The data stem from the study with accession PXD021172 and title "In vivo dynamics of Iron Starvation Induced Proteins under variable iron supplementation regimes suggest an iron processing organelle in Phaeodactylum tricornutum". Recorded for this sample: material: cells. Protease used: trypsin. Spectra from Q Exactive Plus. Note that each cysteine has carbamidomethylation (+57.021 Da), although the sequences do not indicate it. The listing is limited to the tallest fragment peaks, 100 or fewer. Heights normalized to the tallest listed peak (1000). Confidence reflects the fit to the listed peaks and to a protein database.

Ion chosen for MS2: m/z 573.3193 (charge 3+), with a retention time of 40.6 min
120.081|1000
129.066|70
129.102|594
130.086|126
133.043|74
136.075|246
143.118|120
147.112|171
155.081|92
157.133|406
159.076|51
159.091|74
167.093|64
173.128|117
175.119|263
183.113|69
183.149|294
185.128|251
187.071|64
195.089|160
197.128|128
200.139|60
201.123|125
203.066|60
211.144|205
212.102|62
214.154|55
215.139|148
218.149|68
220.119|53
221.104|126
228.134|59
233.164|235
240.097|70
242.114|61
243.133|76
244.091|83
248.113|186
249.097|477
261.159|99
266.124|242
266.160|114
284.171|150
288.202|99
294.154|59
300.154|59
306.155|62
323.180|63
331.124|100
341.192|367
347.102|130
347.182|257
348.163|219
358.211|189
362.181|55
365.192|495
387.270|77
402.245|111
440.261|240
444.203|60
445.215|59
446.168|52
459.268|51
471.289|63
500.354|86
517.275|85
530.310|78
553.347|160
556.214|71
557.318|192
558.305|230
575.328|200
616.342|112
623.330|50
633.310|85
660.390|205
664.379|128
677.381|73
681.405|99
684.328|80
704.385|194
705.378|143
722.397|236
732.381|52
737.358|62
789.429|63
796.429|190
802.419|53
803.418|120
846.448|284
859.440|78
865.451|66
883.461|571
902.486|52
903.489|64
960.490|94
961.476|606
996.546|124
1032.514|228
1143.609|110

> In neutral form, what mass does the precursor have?
1716.936 Da, obtained as 3 × (m/z − 1.00728).

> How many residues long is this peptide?
15 residues in total.

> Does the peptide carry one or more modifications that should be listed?
The answer is no.

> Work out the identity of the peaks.
120.081,immonium F
129.102,y1-H2O
130.086,y1-NH3
147.112,y1
167.093,internal GH-CO
173.128,internal IS-CO
183.113,internal IS-H2O
183.149,internal PI-CO
195.089,internal GH
197.128,internal VP
201.123,internal IS
203.066,internal SD
211.144,internal PI
233.164,internal IF-CO
244.091,internal DQ
248.113,b2-H2O
249.097,b2-NH3
261.159,internal IF
266.124,b2
266.160,y2-H2O
284.171,y2
294.154,internal VGH
323.180,y3-H2O
331.124,internal SDQ
341.192,y3
347.182,b3-H2O
348.163,b3-NH3
358.211,internal PIF
365.192,b3
440.261,y4
445.215,b4-NH3
553.347,y5
557.318,b5-H2O
558.305,b5-NH3
575.328,b5
664.379,y6-NH3
677.381,y12^2
681.405,y6
704.385,b6-H2O
722.397,b6
796.429,y7
865.451,y8-H2O
883.461,y8
996.546,y9
1143.609,y10

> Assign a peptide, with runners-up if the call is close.
QHVPIFISDQLVGHK
Reliability: 0.99

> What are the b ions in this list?
b2, b3, b5 and b6.

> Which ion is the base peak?
For m/z 120.081, the assignment is immonium F: the immonium ion of phenylalanine.

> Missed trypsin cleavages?
Missed sites: 0.